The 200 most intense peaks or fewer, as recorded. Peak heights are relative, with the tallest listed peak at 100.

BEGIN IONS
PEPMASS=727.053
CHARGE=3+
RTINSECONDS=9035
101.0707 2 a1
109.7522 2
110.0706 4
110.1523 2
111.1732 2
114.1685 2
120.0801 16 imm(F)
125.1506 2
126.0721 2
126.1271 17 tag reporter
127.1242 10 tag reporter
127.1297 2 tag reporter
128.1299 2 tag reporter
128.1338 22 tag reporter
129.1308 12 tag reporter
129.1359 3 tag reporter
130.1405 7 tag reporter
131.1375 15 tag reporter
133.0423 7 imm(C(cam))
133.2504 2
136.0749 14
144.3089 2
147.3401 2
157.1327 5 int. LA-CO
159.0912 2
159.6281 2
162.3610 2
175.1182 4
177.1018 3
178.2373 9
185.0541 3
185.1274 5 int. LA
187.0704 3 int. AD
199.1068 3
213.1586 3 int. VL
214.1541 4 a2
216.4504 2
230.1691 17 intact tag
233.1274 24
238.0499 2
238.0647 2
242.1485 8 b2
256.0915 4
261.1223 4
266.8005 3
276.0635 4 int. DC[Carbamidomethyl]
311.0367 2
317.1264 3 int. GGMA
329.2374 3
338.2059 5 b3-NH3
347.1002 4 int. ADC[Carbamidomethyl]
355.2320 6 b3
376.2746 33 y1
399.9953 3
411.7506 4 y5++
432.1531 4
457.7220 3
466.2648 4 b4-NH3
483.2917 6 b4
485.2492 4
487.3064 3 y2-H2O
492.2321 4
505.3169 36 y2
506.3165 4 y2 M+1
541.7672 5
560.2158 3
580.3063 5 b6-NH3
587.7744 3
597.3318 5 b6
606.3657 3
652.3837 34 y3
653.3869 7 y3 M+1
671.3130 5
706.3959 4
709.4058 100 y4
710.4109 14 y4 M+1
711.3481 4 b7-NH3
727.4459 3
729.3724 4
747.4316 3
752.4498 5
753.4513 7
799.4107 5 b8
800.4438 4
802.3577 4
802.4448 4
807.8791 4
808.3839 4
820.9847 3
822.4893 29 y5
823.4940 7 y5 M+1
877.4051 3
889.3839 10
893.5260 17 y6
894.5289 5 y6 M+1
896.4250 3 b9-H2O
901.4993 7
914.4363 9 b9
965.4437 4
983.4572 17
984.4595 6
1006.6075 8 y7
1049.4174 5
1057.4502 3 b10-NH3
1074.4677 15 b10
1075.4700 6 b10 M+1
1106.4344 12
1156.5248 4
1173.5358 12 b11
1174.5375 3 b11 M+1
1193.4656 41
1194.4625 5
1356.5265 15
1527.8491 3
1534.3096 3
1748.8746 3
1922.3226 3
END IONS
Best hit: QLIQGGMADC[Carbamidomethyl]VLALGFEK[TMT6plex] - almost certain
Mods: carbamidomethylation on C10 and a TMT 6/10/11-plex tag on K18; Matched intensity: 62%; Cleavages seen: 14 of 17; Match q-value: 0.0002; Protein match: Sterol carrier protein 2 (SCP2, A0ABI7ZBT2); Location: 120-137; Species: Felis catus

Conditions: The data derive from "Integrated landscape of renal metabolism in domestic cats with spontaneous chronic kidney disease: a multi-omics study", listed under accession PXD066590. The analysed material came from Felis catus. The sample: material: kidney cortex. The digest was prepared with trypsin. Analysis was carried out on Orbitrap Fusion Lumos.